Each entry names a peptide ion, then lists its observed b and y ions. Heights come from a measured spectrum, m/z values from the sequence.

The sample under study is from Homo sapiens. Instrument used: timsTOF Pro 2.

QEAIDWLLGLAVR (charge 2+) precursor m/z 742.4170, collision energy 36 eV
[258.108, 442] b2; [274.187, 157] y2; [329.146, 333] b3; [345.224, 295] y3; [442.230, 176] b4;
[458.309, 144] y4; [515.330, 173] y5; [557.257, 250] b5; [628.414, 999] y6; [741.498, 554] y7;
[743.336, 109] b6; [856.420, 138] b7; [927.577, 458] y8; [969.504, 115] b8; [1026.526, 106] b9;
[1042.604, 544] y9; [1155.688, 29] y10; [1226.726, 74] y11; [1355.768, 330] y12

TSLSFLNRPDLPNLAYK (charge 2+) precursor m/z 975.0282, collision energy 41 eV
[381.213, 587] y3; [705.393, 687] y6; [818.477, 649] y7; [919.500, 612] b8; [1030.557, 275] y9;
[1131.579, 337] b10; [1244.663, 999] b11

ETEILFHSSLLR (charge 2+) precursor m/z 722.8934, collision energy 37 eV
[360.140, 937] b3; [401.287, 484] y3; [473.224, 999] b4; [488.319, 669] y4; [575.351, 546] y5;
[586.308, 546] b5; [712.410, 958] y6; [859.478, 402] y7; [972.562, 659] y8; [1085.647, 216] y9;
[1157.584, 340] b10

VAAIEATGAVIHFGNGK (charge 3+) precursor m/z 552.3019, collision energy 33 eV
[204.134, 723] y2; [242.150, 500] b3; [375.199, 853] y4; [436.243, 413] y8++; [522.267, 413] y5;
[586.315, 784] y12++; [650.836, 370] y13++; [659.326, 551] y6; [742.896, 672] y15++; [772.410, 999] y7;
[871.478, 379] y8; [942.516, 629] y9; [999.537, 215] y10; [1100.585, 327] y11; [1171.622, 379] y12;
[1300.664, 241] y13

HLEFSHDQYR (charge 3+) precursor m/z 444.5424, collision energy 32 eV
[251.150, 225] b2; [264.134, 198] b4++; [338.182, 303] y2; [359.667, 451] y5++; [380.193, 684] b3;
[403.183, 474] y6++; [466.241, 847] y3; [527.261, 260] b4; [581.268, 482] y4; [614.293, 389] b5;
[718.327, 260] y5; [805.359, 999] y6; [952.427, 218] y7; [1081.470, 210] y8